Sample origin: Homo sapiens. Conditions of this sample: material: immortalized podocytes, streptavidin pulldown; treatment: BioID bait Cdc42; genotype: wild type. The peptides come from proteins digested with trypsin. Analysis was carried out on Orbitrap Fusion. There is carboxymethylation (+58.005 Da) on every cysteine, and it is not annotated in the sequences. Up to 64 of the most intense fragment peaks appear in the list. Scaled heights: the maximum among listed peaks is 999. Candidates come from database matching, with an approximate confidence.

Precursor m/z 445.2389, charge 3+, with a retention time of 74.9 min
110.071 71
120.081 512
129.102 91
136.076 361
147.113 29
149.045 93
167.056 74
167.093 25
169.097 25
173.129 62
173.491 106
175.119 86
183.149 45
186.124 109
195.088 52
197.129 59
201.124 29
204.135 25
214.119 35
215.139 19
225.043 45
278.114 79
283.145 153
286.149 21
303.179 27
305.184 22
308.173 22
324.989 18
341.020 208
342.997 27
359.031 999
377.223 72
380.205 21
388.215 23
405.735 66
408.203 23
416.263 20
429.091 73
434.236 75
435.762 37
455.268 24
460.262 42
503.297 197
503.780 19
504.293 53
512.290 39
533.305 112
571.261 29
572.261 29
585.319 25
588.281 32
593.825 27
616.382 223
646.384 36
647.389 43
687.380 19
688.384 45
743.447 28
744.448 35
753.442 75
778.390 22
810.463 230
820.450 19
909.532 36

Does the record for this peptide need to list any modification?
No modification to report.

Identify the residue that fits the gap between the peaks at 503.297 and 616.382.
Taking the difference yields 113.085, in agreement with leucine or isoleucine (L/I), residue mass 113.084.

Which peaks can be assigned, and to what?
175.119	y1
303.179	y2
416.263	y3
503.297	y4
616.382	y5
753.442	y6
377.223	y6++
810.463	y7
405.735	y7++
909.532	y8
455.268	y8++
512.290	y9++
593.825	y10++
286.149	y2-NH3
503.780	y9-NH3++
283.145	a2
167.093	int. GH-CO
173.129	int. LS-CO
186.124	int. NV-CO
195.088	int. GH
201.124	int. LS
214.119	int. NV
278.114	int. YN
308.173	int. GHL
408.203	int. NVGH
110.071	imm(H)
120.081	imm(F)
136.076	imm(Y)

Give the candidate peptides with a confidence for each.
* FYNVGHLSIQR	confident
Apparently also in the isolation window: YGVNPGPIVGTTR, 3+, precursor 444.24. Ions: y4 434.236, y5 533.305, b6 588.281, y7 743.447